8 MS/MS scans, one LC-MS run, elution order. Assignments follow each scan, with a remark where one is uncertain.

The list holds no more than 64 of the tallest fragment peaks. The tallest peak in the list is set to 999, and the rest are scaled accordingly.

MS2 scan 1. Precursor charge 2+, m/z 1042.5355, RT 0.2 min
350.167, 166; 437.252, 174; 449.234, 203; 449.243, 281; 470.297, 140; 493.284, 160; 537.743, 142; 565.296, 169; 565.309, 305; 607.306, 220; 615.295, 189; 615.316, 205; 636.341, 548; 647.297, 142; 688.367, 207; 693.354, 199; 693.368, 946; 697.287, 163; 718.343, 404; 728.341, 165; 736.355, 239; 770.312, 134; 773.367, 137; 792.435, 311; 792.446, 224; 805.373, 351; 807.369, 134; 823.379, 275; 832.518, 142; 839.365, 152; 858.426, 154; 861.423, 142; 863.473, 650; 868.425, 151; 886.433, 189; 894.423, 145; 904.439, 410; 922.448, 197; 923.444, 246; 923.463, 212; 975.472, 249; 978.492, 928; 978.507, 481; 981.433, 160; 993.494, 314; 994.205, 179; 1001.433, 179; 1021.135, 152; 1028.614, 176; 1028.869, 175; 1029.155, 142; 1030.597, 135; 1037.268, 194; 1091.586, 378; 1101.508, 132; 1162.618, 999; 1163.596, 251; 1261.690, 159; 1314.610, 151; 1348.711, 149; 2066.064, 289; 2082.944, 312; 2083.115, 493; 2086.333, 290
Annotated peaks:
437.252 y3 +YVR
565.309 y4 +Q
636.341 y5 +A
693.368 y6 +G
792.435 y7 +V
863.473 y8 +A
978.507 y9 +D
1091.586 y10 +L
1162.618 y11 +A
1261.690 y12 +V
1348.711 y13 +S
350.167 b3 +SYV
449.243 b4 +V
607.306 b6 +AS
736.355 b7 +E
823.379 b8 +S
922.448 b9 +V
993.494 b10 +A
718.343 b7-18
805.373 b8-18
904.439 b9-18
975.472 b10-18
Suggested sequence: SYVVASESVALDAVGAQYVR (prob. 0.99)
Bonds covered: 14 of 19

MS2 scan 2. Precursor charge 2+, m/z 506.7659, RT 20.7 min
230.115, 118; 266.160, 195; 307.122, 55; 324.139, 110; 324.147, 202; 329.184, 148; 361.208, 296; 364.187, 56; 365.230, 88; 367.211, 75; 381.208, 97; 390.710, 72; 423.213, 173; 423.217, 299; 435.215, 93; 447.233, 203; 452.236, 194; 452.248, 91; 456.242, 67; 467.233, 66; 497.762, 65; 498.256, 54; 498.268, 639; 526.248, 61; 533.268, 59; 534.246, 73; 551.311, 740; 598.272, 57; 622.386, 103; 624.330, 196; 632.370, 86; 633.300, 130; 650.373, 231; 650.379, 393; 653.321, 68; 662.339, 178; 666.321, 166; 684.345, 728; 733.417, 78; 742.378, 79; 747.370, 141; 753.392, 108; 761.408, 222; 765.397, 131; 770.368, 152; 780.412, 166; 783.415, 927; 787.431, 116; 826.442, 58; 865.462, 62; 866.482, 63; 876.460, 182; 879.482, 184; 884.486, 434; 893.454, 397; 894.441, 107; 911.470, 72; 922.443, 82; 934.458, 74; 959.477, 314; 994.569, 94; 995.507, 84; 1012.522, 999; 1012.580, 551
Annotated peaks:
361.208 y3 +KVD
498.268 y4 +H
684.345 y5 +W
783.415 y6 +V
911.470 y7 +Q
456.242 y7(2+)
230.115 b2 +TQ
329.184 b3 +V
780.412 b6 +WHK
390.710 b6(2+)
879.482 b7 +V
765.397 y6-18
893.454 y7-18
894.441 y7-17
447.233 y7-18(2+)
497.762 parent-18(2+)
498.256 parent-17(2+)
1012.522 parent
365.230 int HKV
423.213 int VWH
452.236 int WHK
551.311 int VWHK
Suggested sequence: TQVWHKVD (prob. 0.99)
Bonds covered: 7 of 7

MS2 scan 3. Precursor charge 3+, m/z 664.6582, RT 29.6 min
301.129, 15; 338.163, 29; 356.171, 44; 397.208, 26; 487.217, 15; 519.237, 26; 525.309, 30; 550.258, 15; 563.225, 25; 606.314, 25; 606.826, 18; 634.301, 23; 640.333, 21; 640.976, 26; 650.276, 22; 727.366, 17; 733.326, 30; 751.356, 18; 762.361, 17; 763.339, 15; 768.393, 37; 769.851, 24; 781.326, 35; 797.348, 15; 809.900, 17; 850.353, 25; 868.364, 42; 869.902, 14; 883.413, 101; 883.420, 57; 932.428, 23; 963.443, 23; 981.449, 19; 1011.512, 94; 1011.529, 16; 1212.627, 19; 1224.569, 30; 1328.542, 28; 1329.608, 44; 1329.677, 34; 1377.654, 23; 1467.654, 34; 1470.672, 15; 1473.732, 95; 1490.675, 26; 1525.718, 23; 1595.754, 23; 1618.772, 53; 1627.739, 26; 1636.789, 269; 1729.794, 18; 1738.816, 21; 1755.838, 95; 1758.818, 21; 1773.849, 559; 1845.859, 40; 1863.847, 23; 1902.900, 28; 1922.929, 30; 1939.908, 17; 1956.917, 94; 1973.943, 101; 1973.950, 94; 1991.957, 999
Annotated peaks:
397.208 y3 +YSK
525.309 y4 +K
640.333 y5 +D
768.393 y6 +Q
883.413 y7 +D
1011.512 y8 +K
606.314 y10(2+) +SI
1473.732 y12 +FD
1636.789 y13 +Y
1773.849 y14 +H
640.976 y15(3+) +F
356.171 b3 +AFH
519.237 b4 +Y
781.326 b6 +FD
868.364 b7 +S
981.449 b8 +I
1224.569 b10 +KD
1467.654 b12 +QD
1595.754 b13 +K
1758.818 b14 +Y
1845.859 b15 +S
751.356 y6-17
1618.772 y13-18
809.900 y13-18(2+)
1755.838 y14-18
1902.900 y15-18
338.163 b3-18
850.353 b7-18
963.443 b8-18
1991.957 parent
301.129 int HY
487.217 int KDQD
563.225 int HYFD
Suggested sequence: AFHYFDSIKDQDKYSK (prob. 0.99)
Bonds covered: 14 of 15

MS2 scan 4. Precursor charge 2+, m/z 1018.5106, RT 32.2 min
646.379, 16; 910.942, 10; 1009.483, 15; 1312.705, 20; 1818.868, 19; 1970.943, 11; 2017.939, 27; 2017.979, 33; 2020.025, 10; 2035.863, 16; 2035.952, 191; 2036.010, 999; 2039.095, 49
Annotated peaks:
646.379 y6
1818.868 b16
1009.483 parent-18(2+)
2036.010 parent
Suggested sequence: VNQTFSHFGKEDSIDLAK (prob. 0.60)

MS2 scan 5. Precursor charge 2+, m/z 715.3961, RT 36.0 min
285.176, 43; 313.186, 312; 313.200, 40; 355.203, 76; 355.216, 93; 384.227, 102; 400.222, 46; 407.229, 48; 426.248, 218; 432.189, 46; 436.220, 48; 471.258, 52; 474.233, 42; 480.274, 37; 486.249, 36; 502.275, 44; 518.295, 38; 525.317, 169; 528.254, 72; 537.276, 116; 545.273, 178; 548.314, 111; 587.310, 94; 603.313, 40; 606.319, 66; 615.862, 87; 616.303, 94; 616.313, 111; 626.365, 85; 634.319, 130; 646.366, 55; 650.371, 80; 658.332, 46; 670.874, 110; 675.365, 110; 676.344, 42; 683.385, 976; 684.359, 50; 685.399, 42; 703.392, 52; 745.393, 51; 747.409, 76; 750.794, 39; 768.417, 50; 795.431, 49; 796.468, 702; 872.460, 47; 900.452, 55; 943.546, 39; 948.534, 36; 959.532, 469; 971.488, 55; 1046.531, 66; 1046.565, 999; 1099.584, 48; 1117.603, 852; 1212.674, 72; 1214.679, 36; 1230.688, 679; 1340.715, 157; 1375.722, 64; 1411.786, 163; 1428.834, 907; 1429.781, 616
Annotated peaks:
355.203 y3 +AHK
426.248 y4 +A
525.317 y5 +V
626.365 y6 +T
683.385 y7 +G
796.468 y8 +L
959.532 y9 +Y
480.274 y9(2+)
1046.565 y10 +S
1117.603 y11 +A
1230.688 y12 +L
313.186 b3 +AQL
384.227 b4 +A
471.258 b5 +S
634.319 b6 +Y
747.409 b7 +L
1099.584 y11-18
1212.674 y12-18
1340.715 y13-18
670.874 y13-18(2+)
616.313 b6-18
1429.781 parent
400.222 int QLAS
Suggested sequence: AQLASYLGTVAAHK (prob. 0.99)
Bonds covered: 10 of 13

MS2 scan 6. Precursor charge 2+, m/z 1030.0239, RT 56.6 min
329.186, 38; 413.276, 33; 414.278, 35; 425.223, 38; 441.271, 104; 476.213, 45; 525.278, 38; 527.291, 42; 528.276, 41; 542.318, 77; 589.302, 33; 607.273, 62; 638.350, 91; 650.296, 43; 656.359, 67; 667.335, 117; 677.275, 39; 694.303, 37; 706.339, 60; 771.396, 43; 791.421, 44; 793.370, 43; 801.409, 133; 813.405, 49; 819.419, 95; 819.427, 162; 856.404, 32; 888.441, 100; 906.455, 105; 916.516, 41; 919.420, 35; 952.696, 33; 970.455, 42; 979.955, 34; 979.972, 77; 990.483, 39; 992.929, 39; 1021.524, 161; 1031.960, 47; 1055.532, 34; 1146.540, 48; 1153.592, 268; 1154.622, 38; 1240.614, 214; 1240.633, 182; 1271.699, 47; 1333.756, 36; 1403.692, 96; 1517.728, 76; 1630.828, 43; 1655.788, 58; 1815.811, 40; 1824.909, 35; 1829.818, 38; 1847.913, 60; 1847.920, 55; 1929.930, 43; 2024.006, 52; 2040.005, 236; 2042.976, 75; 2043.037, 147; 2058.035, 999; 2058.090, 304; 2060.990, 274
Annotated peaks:
667.335 y5
1153.592 y9
1240.614 y10 +S
1403.692 y11 +Y
1517.728 y12 +N
441.271 b4
542.318 b5 +T
656.359 b6 +N
819.427 b7 +Y
906.455 b8 +S
638.350 b6-18
801.409 b7-18
888.441 b8-18
413.276 a4
1021.524 parent-17(2+)
Suggested sequence: IVDITNYSPEFLEIYSR (prob. 0.90)
Bonds covered: 6 of 16

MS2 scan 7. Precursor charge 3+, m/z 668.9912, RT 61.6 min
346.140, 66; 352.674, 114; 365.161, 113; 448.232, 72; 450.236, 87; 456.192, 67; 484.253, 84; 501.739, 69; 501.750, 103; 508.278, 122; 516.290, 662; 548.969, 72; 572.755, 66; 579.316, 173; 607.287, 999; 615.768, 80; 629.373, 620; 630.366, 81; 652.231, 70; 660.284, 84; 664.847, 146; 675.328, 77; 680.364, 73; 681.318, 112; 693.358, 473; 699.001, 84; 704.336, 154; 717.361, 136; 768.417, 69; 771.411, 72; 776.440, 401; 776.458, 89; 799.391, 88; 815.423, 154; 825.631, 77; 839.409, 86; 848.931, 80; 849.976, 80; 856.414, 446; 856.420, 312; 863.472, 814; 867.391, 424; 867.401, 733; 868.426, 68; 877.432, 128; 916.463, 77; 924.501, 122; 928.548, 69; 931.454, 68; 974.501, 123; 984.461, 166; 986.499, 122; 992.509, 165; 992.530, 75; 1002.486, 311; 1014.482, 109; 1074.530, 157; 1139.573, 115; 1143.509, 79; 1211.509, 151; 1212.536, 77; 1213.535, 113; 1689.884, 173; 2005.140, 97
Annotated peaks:
508.278 y4
579.316 y5 +A
693.358 y6 +N
856.420 y7 +Y
1074.530 y9 +AF
717.361 b7
931.454 b9 +VD
1002.486 b10 +A
877.432 y16-17(2+)
484.253 b5-18
974.501 a10
Suggested sequence: SFGPLTNVDAFYNAFDVK (prob. 0.90)
Bonds covered: 7 of 17

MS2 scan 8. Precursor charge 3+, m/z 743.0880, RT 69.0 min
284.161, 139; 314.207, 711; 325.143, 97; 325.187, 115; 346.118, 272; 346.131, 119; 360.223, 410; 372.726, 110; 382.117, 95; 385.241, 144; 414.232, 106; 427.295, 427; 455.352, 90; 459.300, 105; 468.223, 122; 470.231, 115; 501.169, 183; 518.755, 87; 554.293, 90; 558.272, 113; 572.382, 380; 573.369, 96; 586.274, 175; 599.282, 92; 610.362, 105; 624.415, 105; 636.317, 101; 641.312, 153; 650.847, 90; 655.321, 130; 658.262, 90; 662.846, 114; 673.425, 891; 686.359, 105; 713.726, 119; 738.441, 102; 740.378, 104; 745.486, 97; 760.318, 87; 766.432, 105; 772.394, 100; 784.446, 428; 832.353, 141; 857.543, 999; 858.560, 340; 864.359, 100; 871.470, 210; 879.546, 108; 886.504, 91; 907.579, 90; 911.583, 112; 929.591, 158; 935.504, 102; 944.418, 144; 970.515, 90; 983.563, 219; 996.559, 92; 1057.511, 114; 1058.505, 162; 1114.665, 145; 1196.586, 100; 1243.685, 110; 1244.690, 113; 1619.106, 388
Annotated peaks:
360.223 y3 +VNK
459.300 y4 +V
572.382 y5 +L
673.425 y6 +T
857.543 y8 +LA
1114.665 y11 +GEA
1243.685 y12 +E
314.207 b3 +SLL
427.295 b4 +I
738.441 b7-18
1244.690 y12 iso1
Suggested sequence: SLLIISEEVEGEALATLVVNK (prob. 0.90)
Bonds covered: 9 of 20

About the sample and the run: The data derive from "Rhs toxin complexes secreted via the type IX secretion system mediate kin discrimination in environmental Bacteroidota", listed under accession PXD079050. The biological material was derived from Chryseobacterium nematophagum. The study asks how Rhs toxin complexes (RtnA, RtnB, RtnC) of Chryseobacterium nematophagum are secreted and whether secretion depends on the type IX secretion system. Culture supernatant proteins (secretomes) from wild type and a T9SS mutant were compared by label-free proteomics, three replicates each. Digested with trypsin. Spectra from timsTOF HT.